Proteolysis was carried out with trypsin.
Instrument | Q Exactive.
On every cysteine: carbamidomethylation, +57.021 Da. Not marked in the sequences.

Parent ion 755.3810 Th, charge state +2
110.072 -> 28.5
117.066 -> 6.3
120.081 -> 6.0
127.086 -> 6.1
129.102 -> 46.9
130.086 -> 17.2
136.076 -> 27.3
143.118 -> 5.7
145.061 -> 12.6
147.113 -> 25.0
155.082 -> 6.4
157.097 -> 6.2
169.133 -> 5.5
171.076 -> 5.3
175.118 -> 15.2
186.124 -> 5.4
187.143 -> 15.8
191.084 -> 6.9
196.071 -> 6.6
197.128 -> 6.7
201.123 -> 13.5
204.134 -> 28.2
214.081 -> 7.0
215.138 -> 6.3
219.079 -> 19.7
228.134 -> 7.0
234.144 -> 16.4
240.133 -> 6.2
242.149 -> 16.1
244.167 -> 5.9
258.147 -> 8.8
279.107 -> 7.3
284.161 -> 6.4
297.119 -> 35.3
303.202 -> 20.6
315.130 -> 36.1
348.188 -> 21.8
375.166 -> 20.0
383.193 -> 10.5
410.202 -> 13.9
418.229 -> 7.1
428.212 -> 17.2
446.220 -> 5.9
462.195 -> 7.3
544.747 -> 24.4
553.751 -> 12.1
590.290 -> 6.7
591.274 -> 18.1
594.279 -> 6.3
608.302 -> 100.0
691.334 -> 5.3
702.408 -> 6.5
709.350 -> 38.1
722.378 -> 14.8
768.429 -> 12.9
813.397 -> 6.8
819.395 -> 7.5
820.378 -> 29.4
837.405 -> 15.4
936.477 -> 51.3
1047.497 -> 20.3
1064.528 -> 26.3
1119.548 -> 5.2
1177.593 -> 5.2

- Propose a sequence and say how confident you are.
  GSSTLQVQTPYNSK [99%]

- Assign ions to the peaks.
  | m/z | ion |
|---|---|
| 147.113 | y1 |
| 234.144 | y2 |
| 348.188 | y3 |
| 608.302 | y5 |
| 709.350 | y6 |
| 837.405 | y7 |
| 936.477 | y8 |
| 1064.528 | y9 |
| 145.061 | b2 |
| 446.220 | b5 |
| 129.102 | y1-H2O |
| 130.086 | y1-NH3 |
| 590.290 | y5-H2O |
| 591.274 | y5-NH3 |
| 691.334 | y6-H2O |
| 819.395 | y7-H2O |
| 820.378 | y7-NH3 |
| 410.202 | y7-H2O++ |
| 1047.497 | y9-NH3 |
| 214.081 | b3-H2O |
| 315.130 | b4-H2O |
| 428.212 | b5-H2O |
| 117.066 | a2 |
| 418.229 | a5 |
| 187.143 | internal-TL-CO |
| 197.128 | internal-TL-H2O |
| 215.138 | internal-TL |
| 228.134 | internal-QV |
| 242.149 | internal-LQ |
| 375.166 | internal-PYN |
| 462.195 | internal-PYNS |
| 136.076 | immonium Y |